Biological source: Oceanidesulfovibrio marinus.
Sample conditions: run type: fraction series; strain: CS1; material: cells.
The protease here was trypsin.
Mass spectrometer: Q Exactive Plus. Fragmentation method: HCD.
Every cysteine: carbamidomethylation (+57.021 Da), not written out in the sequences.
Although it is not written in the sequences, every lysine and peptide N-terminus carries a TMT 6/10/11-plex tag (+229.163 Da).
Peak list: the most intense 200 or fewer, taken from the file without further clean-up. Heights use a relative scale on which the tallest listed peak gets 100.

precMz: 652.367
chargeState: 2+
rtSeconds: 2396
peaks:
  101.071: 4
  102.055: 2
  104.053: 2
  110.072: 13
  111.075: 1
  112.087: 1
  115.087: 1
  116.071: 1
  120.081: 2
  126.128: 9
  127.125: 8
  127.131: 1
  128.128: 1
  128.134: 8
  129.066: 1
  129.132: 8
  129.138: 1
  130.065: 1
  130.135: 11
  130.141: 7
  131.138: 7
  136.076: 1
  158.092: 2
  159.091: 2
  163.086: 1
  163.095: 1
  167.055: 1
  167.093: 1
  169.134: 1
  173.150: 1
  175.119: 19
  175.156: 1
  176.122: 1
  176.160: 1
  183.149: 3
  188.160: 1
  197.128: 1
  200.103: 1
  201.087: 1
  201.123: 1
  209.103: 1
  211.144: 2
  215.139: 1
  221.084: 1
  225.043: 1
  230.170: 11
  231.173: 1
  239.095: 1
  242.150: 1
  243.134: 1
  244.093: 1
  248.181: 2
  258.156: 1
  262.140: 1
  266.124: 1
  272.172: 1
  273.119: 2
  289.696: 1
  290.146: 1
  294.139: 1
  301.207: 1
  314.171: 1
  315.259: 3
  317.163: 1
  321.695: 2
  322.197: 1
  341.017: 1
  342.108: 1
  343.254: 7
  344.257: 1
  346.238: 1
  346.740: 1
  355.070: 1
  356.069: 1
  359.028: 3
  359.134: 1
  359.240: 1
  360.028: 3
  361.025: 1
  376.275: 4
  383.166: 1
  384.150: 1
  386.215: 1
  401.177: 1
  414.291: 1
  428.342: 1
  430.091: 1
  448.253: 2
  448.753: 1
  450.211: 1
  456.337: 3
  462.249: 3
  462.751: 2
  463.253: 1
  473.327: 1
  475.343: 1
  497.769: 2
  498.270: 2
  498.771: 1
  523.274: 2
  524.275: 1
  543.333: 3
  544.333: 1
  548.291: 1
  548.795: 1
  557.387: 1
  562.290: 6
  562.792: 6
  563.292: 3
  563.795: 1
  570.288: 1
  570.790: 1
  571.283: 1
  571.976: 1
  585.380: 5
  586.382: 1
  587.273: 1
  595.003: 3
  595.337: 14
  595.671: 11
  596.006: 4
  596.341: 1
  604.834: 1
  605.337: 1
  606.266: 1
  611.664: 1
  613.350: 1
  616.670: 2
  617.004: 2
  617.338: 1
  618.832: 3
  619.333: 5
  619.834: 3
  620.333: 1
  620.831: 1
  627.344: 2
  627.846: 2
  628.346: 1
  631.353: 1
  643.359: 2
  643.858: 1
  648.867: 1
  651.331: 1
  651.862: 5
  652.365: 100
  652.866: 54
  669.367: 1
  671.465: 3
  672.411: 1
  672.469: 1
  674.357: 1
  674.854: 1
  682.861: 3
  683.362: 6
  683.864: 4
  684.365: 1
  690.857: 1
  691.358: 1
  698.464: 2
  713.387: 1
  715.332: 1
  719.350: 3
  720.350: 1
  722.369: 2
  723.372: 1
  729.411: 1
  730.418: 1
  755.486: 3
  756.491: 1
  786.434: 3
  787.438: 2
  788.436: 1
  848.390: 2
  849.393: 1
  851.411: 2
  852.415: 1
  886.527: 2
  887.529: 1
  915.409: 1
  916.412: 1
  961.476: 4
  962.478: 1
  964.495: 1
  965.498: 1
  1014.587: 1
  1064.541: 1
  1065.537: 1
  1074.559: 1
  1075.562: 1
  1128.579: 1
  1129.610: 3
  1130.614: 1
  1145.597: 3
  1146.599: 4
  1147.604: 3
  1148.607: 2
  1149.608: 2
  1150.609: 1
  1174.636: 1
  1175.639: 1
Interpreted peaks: 175.119 -> y1+ +R, 290.146 -> y2+ +D, 606.266 -> y5+ +GMQ, 719.350 -> y6+ +L, 848.390 -> y7+ +E, 961.476 -> y8+ +I, 343.254 -> b1+ +L, 456.337 -> b2+ +I, 585.380 -> b3+ +E, 698.464 -> b4+ +L, 755.486 -> b5+ +G, 886.527 -> b6+ +M, 1014.587 -> b7+ +Q, 1129.610 -> b8+ +D, 158.092 -> y1-NH3+, 273.119 -> y2-NH3+, 401.177 -> y3-NH3+, 315.259 -> a1+, 428.342 -> a2+, 557.387 -> a3+, 643.359 -> prec-H2O++, 652.365 -> prec++, 101.071 -> imm Q, 102.055 -> imm E, 104.053 -> imm M, 112.087 -> imm R-NH3, 230.170 -> cleaved tag, 126.128 -> reporter, 127.125 -> reporter, 127.131 -> reporter, 128.128 -> reporter, 128.134 -> reporter, 129.132 -> reporter, 129.138 -> reporter, 130.135 -> reporter, 130.141 -> reporter, 131.138 -> reporter, 176.122 -> y1+ isotope, 231.173 -> cleaved tag isotope, 344.257 -> b1+ isotope, 586.382 -> b3+ isotope, 643.858 -> prec-H2O++ isotope, 652.866 -> prec++ isotope, 720.350 -> y6+ isotope, 756.491 -> b5+ isotope, 849.393 -> y7+ isotope, 887.529 -> b6+ isotope, 962.478 -> y8+ isotope, 1130.614 -> b8+ isotope
Call: LIELGMQDR, 99%
Observed mass: 1302.719 Da